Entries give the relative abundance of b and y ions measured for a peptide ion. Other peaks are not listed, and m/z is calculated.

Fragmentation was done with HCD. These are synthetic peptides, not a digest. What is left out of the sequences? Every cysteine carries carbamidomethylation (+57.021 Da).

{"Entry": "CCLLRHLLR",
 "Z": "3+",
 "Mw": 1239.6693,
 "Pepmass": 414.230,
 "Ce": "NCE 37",
 "data": [[175.1190, 100, "y1+"], [269.6766, 19, "y4++"], [288.2030, 32, "y2+"], [321.0686, 10, "b2+"], [347.7272, 18, "y5++"], [401.2871, 38, "y3+"], [404.2692, 45, "y6++"], [434.1526, 6, "b3+"], [460.8112, 60, "y7++"], [538.3460, 53, "y4+"], [540.8266, 49, "y8++"], [703.3378, 3, "b5+"]]}

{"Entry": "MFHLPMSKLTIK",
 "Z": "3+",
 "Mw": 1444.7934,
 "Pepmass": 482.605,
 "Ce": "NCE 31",
 "data": [[147.1128, 63, "y1+"], [260.1969, 18, "y2+"], [265.1332, 2, "b4++"], [279.1162, 11, "b2+"], [301.7154, 4, "y5++"], [313.6596, 12, "b5++"], [345.2314, 7, "y6++"], [361.2445, 18, "y3+"], [410.7517, 3, "y7++"], [416.1751, 64, "b3+"], [459.2781, 63, "y8++"], [474.3286, 31, "y4+"], [515.8201, 28, "y9++"], [529.2592, 37, "b4+"], [543.2853, 4, "b9++"], [584.3495, 40, "y10++"], [593.8092, 15, "b10++"], [626.3119, 10, "b5+"], [650.3513, 5, "b11++"], [657.8837, 27, "y11++"], [689.4556, 41, "y6+"], [757.3524, 5, "b6+"], [820.4961, 10, "y7+"], [844.3844, 3, "b7+"], [917.5488, 100, "y8+"], [972.4794, 2, "b8+"], [1030.6329, 15, "y9+"]]}

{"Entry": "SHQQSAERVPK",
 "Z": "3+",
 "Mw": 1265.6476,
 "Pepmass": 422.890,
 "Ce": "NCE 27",
 "data": [[147.1128, 12, "y1+"], [225.0982, 100, "b2+"], [241.1113, 3, "b4++"], [244.1656, 29, "y2+"], [250.1712, 7, "y4++"], [284.6273, 7, "b5++"], [314.6925, 2, "y5++"], [343.2340, 1, "y3+"], [350.2110, 3, "y6++"], [353.1568, 15, "b3+"], [393.7271, 11, "y7++"], [457.7563, 13, "y8++"], [462.7177, 51, "b8++"], [481.2154, 11, "b4+"], [499.3351, 7, "y4+"], [512.2520, 64, "b9++"], [521.7856, 64, "y9++"], [560.7783, 11, "b10++"], [568.2474, 8, "b5+"], [590.3151, 10, "y10++"], [628.3777, 23, "y5+"], [639.2845, 2, "b6+"], [699.4148, 15, "y6+"], [786.4468, 19, "y7+"]]}

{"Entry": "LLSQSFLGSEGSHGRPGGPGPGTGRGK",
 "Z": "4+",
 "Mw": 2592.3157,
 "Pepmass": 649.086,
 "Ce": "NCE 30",
 "data": [[147.1128, 1, "y1+"], [227.1754, 49, "b2+"], [314.2074, 6, "b3+"], [463.2482, 3, "y15+++"], [511.2661, 7, "y17+++"], [519.2780, 3, "y12++"], [554.2803, 3, "y18+++"], [583.2910, 6, "y19+++"], [602.2981, 32, "y20+++"], [625.8392, 13, "y14++"], [639.9928, 31, "y21+++"], [672.3787, 2, "y7+"], [676.3665, 2, "b6+"], [689.0156, 28, "y22+++"], [694.3687, 12, "y15++"], [718.0262, 60, "y23+++"], [737.8847, 4, "y16++"], [760.7125, 14, "y24+++"], [766.3954, 26, "y17++"], [789.7231, 100, "y25+++"], [827.4208, 10, "b16++"], [830.9167, 11, "y18++"], [874.4328, 14, "y19++"], [902.9435, 65, "y20++"], [959.4855, 25, "y21++"], [961.4794, 1, "b20++"], [1033.0198, 10, "y22++"], [1037.5487, 3, "y12+"], [1076.5358, 23, "y23++"]]}

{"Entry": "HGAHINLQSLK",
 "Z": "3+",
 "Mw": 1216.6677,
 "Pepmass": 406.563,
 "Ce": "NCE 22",
 "data": [[147.1128, 25, "y1+"], [195.0876, 2, "b2+"], [202.0955, 21, "b4++"], [258.6375, 16, "b5++"], [260.1969, 3, "y2+"], [266.1248, 7, "b3+"], [294.6894, 1, "y5++"], [315.6590, 52, "b6++"], [347.2289, 11, "y3+"], [351.7109, 2, "y6++"], [372.2010, 15, "b7++"], [403.1837, 100, "b4+"], [408.2529, 17, "y7++"], [436.2303, 22, "b8++"], [475.2875, 11, "y4+"], [476.7823, 4, "y8++"], [479.7463, 37, "b9++"], [516.2678, 5, "b5+"], [536.2883, 3, "b10++"], [540.8116, 25, "y10++"], [588.3715, 24, "y5+"], [630.3107, 5, "b6+"], [702.4145, 59, "y6+"], [743.3947, 5, "b7+"], [815.4985, 7, "y7+"], [958.4854, 3, "b9+"]]}

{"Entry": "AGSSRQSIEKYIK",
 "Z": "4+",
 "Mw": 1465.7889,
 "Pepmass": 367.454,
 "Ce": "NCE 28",
 "data": [[129.0659, 30, "b2+"], [147.1128, 99, "y1+"], [260.1969, 35, "y2+"], [397.2445, 6, "y6++"], [417.9067, 8, "y10+++"], [423.2602, 81, "y3+"], [446.9174, 74, "y11+++"], [459.2310, 22, "b5+"], [465.9245, 100, "y12+++"], [551.3552, 50, "y4+"], [626.3564, 63, "y10++"], [669.8724, 10, "y11++"], [680.3978, 97, "y5+"], [793.4818, 11, "y6+"], [880.5139, 10, "y7+"]]}